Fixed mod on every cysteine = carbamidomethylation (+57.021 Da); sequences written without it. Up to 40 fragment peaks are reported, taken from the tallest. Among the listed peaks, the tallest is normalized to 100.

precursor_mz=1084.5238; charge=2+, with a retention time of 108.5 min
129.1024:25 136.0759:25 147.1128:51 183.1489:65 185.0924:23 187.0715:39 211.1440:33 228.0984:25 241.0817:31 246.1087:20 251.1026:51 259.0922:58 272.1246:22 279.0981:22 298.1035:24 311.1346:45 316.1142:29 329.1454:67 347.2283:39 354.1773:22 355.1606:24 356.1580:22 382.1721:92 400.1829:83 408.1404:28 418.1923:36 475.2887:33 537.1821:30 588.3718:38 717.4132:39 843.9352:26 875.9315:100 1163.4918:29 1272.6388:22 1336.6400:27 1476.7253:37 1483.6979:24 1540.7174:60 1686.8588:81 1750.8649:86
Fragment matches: y1 = 147.1128; y3 = 347.2283; y4 = 475.2887; y5 = 588.3718; y6 = 717.4132; y11 = 1336.6400; y12 = 1483.6979; y13 = 1540.7174; y15 = 1750.8649; y15^2 = 875.9315; b3 = 246.1087; b5 = 418.1923; y1-H2O = 129.1024; y11-CH4SO = 1272.6388; y13-CH4SO = 1476.7253; y15-CH4SO = 1686.8588; y15-CH4SO^2 = 843.9352; b3-H2O = 228.0984; b4-H2O = 329.1454; b5-H2O = 400.1829; internal-PL-CO = 183.1489; internal-PL = 211.1440
Matches: {"SGTTAPLGFDEM[+15.9949]EVEIQTVK": "firm"}
PTMs: oxidation on M12
Molecular formula: C93H150N22O35S
Monoisotopic mass: 2167.0355 Da
Error: -1.1 ppm
Share of listed intensity explained: 62%
Bond coverage: 10 of 19
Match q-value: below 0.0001
Measured neutral mass: 2167.033 Da
Order not shown by the fragments: S1-T3, T4-A5, P6-L7, D10-V14, T18-V19

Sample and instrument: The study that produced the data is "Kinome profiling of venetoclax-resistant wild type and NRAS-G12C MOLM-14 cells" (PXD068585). Sample from Homo sapiens. The study asks how acute myeloid leukemia cells become resistant to venetoclax and gilteritinib, with RAS pathway stimulation as the suspected cause. Kinome profiling by multiplexed kinase inhibitor bead enrichment compared MOLM-14 cells with wild type or G12C-mutant NRAS, either treatment-naive or venetoclax resistant. Sample details: strain: MOLM-14; material: cells; genotype: NRAS G12C; extract: multiplexed kinase inhibitor bead enrichment. Protein digestion was performed with trypsin. The measurements used Q Exactive HF as the mass spectrometer and HCD for fragmentation.